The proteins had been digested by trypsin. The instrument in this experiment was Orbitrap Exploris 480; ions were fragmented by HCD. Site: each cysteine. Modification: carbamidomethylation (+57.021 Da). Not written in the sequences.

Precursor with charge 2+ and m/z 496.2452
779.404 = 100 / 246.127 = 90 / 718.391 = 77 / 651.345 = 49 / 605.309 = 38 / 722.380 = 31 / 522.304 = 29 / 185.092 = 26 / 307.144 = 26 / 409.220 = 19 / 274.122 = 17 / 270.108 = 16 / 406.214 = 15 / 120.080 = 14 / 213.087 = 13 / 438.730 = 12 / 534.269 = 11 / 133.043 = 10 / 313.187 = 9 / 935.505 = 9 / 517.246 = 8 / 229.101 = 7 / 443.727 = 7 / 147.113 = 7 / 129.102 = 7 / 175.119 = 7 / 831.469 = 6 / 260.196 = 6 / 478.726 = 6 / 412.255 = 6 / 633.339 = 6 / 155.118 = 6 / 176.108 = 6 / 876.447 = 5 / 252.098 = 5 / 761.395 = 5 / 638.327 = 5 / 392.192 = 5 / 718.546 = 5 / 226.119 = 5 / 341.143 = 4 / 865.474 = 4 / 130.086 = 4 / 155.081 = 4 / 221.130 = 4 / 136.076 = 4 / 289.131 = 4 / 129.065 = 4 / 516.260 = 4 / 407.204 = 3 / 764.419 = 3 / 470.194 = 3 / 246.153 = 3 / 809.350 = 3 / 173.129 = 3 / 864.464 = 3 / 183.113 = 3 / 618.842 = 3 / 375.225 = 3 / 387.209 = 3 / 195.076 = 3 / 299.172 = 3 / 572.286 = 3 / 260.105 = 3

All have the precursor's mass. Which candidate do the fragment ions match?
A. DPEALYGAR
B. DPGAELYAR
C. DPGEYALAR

B fits best.

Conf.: confident
Labelled peaks:
129.07 → internal GA
136.08 → immonium Y
155.08 → internal PG
175.12 → y1
185.09 → a2
195.08 → b2-H2O
213.09 → b2
226.12 → internal PGA
246.15 → y2
252.10 → b3-H2O
270.11 → b3
341.14 → b4
392.19 → y3-NH3
409.22 → y3
438.73 → y8++
470.19 → b5
522.30 → y4
633.34 → y5-H2O
651.35 → y5
722.38 → y6
761.40 → y7-H2O
779.40 → y7
876.45 → y8
Apparently also in the isolation window: CILAQVCK (2+), giving y1 147.11, b2 274.12, y2 307.14, y3 406.21, y4 534.27, y5 605.31, y6 718.39, y7 831.47